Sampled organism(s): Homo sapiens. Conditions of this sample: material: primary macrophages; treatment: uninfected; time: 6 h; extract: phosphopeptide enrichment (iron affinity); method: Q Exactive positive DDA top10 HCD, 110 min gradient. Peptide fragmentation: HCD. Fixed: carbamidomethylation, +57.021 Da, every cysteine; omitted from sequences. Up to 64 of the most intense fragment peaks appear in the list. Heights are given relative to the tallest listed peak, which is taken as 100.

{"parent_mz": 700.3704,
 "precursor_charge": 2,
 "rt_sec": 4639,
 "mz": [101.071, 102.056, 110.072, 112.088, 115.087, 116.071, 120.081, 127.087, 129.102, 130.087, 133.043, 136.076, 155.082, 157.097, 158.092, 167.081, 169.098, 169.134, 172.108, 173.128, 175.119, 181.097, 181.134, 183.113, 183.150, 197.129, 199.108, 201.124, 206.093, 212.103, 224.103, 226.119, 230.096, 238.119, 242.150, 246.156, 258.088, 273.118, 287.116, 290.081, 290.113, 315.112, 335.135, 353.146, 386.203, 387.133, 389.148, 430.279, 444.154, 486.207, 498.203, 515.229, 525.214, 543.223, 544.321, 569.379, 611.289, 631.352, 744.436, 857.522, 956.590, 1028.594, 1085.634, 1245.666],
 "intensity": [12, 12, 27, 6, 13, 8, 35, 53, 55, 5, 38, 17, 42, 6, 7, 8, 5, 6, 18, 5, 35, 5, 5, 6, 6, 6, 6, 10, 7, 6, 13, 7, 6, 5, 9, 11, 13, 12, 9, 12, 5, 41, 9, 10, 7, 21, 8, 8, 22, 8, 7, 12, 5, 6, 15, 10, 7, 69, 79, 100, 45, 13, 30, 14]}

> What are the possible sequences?
GPCEVLLSNALAR, very strong

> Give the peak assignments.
{"y1": 175.119, "y2": 246.156, "y4": 430.279, "y5": 544.321, "y6": 631.352, "y7": 744.436, "y8": 857.522, "y9": 956.590, "y10": 1085.634, "y11": 1245.666, "b2": 155.082, "b3": 315.112, "b4": 444.154, "b5": 543.223, "y1-NH3": 158.092, "b5-H2O": 525.214, "a2": 127.087, "a3": 287.116, "a5": 515.229, "LS-CO internal": 173.128, "LS-H2O internal": 183.113, "LS internal": 201.124, "PC-CO internal": 230.096, "PC internal": 258.088, "SNA internal": 273.118, "CE internal": 290.081, "LSNA internal": 386.203, "PCE internal": 387.133, "CEV internal": 389.148, "immonium E": 102.056, "immonium R-NH3": 112.088, "immonium C(cam)": 133.043}

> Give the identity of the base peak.
Peak at m/z 857.522, assigned y8: the last 8 residues (LLSNALAR), charge 1+.

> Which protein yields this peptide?
Lysosomal alpha-mannosidase (MAN2B1, O00754), residues 470 to 482.

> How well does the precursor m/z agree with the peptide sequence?
Referenced to the computed m/z of 700.3717, the error is -1.9 ppm.